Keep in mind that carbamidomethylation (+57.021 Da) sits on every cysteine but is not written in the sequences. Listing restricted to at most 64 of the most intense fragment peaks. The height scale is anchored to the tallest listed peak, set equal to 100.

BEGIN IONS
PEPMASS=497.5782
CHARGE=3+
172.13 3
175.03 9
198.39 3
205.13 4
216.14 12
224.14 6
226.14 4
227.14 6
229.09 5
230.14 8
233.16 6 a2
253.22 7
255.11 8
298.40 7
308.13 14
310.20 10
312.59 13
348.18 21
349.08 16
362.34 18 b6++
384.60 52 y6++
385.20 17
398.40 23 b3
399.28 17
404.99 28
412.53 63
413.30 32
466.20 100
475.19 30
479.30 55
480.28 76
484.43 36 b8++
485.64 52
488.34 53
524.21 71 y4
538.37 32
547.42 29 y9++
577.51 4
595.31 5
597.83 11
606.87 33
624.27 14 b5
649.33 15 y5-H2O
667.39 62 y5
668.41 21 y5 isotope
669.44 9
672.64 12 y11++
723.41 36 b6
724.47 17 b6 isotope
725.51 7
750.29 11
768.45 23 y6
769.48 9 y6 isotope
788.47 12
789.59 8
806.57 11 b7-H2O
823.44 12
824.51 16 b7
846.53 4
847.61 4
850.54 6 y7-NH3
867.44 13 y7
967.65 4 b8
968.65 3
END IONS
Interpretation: FLHPEVTE[Methyl]TM[Oxidation]EK
P(correct): 0.85
Other candidates: something unlisted (prob. 0.15)
Modified residues: methylation on E8 and oxidation on M10
Molecular formula: C66H103N15O22S
Monoisotopic mass: 1489.7123 Da
Explained intensity: 37%
Protein match: Ubiquitin-like protein 4A (UBL4A, P11441)
Species: Homo sapiens
Measured neutral mass: 1489.713 Da
Residues whose order the peaks leave open: L2-H3, P4-E5, T9-K12

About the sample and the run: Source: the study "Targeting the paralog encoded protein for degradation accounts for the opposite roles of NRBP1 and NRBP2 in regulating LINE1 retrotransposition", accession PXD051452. Organism(s): Homo sapiens. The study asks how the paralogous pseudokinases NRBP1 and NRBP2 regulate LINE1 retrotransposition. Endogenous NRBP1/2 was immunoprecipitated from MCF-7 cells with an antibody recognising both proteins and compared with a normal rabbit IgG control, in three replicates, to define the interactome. CHAPS lysis, anti-NRBP1/2 or IgG immunoprecipitation on Protein G Dynabeads, 4–12% Bis-Tris gel, in-gel trypsin digestion; nanoLC C18 on LTQ Orbitrap XL (TOP5) or Orbitrap Elite (TOP25), data-dependent acquisition. Conditions of this sample: strain: MCF-7; material: cells; extract: immunoprecipitate, in-gel trypsin digest. Proteins were subjected to digestion with trypsin. The fragment scans are low resolution (about ±0.5 m/z).